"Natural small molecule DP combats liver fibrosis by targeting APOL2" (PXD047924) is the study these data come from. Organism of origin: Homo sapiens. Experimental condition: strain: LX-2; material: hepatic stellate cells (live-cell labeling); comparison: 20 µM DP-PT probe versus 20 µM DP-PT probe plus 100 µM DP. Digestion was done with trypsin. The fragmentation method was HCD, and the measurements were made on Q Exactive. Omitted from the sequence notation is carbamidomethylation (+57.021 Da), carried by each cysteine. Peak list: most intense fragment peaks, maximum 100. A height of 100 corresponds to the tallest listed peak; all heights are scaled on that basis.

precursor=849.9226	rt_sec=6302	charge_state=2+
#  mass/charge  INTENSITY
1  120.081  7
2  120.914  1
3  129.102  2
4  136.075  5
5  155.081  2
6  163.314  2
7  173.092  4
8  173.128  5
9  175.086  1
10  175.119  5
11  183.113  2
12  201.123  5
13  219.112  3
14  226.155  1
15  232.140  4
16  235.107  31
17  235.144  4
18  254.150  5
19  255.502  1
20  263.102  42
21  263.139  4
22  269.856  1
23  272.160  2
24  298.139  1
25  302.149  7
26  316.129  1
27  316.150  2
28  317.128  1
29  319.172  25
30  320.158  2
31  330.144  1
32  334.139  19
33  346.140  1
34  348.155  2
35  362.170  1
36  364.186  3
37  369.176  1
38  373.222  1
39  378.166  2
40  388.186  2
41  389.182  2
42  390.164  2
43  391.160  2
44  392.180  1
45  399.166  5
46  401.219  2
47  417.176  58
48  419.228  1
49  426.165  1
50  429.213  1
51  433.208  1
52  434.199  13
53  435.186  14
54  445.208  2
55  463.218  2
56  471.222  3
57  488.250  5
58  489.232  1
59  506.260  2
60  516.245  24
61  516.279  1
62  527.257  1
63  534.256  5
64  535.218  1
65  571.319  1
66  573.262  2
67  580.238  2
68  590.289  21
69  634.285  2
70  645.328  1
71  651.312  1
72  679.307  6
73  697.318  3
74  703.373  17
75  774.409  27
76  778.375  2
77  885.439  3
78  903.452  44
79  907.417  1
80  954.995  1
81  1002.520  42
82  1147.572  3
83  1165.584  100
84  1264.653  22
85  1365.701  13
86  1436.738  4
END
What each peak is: y(1) +R 175.119, y(2) +G 232.140, y(3) +S 319.172, y(4) +D 434.199, y(5) +K[Formyl] 590.289, y(6) +I 703.373, y(7) +A 774.409, y(8) +E 903.452, y(9) +V 1002.520, y(10) +Y 1165.584, y(11) +V 1264.653, y(12) +T 1365.701, y(13) +A 1436.738, b(2) +DF 263.102, b(3) +A 334.139, b(4) +T 435.186, b(5) +V 534.256, b(6) +Y 697.318, y(3)-17 302.149, y(5)-17 573.262, y(8)-18 885.439, y(10)-18 1147.572, b(3)-18 316.129, b(4)-18 417.176, b(5)-18 516.245, b(6)-18 679.307, b(7)-18 778.375, b(8)-18 907.417, a(2) 235.107, a(5) 506.260, internal-AT-18 155.081, internal-AT 173.092, internal-TV-28 173.128, internal-TV-18 183.113, internal-TV 201.123, internal-FA 219.112, internal-VY-28 235.144, internal-ATV-18 254.150, internal-VY 263.139, internal-ATV 272.160, internal-FAT 320.158, internal-TVY 364.186, internal-YVE 392.180, internal-FATV 419.228, internal-YVEA 463.218, imm(F) 120.081, imm(Y) 136.075
Best candidate: DFATVYVEAIK[Formyl]DSGR
P(correct): 90%
PTMs: formylation on K11
Formula: C75H115N19O26
Theoretical neutral mass: 1697.8261 Da
Intensity explained: 90%
Measured neutral mass: 1697.831 Da
Residues whose order the peaks leave open: D1-F2